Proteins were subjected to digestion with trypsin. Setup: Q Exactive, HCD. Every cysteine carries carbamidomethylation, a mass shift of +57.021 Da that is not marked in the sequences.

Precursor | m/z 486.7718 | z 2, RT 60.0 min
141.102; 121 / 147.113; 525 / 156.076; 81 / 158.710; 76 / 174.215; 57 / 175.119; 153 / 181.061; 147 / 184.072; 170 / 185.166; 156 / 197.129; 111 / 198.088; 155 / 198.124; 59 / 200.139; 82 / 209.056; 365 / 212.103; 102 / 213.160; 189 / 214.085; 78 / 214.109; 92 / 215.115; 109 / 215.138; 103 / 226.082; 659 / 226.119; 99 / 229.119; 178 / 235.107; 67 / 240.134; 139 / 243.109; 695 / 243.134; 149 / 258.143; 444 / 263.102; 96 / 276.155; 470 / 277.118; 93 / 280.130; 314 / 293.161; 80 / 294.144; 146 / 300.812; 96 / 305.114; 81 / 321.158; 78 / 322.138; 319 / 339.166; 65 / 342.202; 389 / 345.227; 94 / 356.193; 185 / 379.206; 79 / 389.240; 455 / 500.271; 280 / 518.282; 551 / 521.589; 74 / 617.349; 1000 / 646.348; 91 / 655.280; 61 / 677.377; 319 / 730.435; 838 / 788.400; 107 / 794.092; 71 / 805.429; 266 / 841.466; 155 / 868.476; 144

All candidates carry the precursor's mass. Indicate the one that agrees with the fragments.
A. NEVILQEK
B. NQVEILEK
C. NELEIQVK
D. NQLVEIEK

D - NQLVEIEK.

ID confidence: confident
Fragment annotation: 147.113 = y1+, 185.166 = int. LV-CO, 213.160 = int. LV, 215.115 = a2+, 215.138 = int. EI-CO, 226.082 = b2-NH3+, 229.119 = int. VE, 243.109 = b2+, 243.134 = int. EI, 258.143 = y2-H2O+, 276.155 = y2+, 339.166 = b3-NH3+, 342.202 = int. LVE, 356.193 = b3+, 389.240 = y3+, 500.271 = y4-H2O+, 518.282 = y4+, 617.349 = y5+, 730.435 = y6+, 841.466 = y7-NH3+